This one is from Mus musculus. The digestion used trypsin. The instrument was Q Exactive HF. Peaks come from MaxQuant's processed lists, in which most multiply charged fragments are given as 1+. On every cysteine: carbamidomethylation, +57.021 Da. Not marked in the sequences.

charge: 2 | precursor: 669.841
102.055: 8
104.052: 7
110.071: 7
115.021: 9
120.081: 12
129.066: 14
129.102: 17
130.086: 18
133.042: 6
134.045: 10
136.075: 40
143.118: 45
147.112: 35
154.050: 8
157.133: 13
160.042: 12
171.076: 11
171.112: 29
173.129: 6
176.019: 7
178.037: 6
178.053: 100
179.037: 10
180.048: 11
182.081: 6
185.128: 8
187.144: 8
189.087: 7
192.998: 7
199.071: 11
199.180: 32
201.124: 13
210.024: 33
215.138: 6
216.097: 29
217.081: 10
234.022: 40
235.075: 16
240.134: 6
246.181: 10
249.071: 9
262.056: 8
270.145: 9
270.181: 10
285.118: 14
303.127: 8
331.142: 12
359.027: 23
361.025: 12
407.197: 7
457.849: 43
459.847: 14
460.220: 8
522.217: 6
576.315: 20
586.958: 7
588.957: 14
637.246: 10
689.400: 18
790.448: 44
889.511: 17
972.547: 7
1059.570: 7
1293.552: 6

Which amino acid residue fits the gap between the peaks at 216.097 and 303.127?
A gap of 87.030 fits serine (S), residue mass 87.032.

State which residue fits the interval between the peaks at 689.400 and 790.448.
The residue matching the gap of 101.048 is threonine (T), residue mass 101.048.

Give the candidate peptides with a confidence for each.
TNSM[Oxidation]VTLGCLVK (99%)

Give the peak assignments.
ion	m/z
y1 +K	147.112
y2 +V	246.181
y5 +GCL	576.315
y6 +L	689.400
y7 +T	790.448
y8 +V	889.511
b2 +TN	216.097
b3 +S	303.127
y1-H2O	129.102
y1-NH3	130.086
y9-CH4SO	972.547
b2-NH3	199.071
b3-H2O	285.118
internal LGC	331.142
imm M	104.052
imm C(cam)	133.042

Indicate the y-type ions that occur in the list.
y1, y2, y5, y6, y7 and y8.